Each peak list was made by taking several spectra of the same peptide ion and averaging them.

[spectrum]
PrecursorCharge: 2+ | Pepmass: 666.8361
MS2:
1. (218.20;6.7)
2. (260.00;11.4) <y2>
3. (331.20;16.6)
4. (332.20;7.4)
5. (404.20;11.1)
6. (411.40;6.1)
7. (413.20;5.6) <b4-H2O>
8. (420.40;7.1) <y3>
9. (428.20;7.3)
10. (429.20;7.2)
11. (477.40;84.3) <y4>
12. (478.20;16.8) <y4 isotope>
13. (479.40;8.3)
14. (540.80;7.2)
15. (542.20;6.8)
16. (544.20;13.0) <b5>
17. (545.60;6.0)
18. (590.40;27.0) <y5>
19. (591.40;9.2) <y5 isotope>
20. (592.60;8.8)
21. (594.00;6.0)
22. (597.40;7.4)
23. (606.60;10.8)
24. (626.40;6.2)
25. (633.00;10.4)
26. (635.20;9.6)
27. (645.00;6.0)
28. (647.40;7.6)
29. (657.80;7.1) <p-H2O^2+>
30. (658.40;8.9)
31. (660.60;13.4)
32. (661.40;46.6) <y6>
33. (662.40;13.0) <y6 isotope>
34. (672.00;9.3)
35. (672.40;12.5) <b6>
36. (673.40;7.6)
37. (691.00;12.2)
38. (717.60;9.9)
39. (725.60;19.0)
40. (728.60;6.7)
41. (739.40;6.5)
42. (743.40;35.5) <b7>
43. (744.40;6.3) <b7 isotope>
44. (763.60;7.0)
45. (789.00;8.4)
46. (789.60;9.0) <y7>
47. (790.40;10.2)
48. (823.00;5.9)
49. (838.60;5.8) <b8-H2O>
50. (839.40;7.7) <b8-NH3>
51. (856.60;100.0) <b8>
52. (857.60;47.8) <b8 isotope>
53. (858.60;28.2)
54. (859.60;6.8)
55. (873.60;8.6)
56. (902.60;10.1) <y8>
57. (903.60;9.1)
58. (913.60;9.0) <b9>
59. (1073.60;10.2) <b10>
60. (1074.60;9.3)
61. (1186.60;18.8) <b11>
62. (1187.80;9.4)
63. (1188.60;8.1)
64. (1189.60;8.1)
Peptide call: LEGMLQAIGC[Carbamidomethyl]LQ
Estimated confidence: 0.99
Modifications: carbamidomethylation on C10; Matched intensity: 58%; Residues whose order the peaks leave open: L1-M4

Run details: The sample under study is from Danio rerio. Spectra were acquired by CID fragmentation. Expect fragment mass errors of up to 0.5 m/z.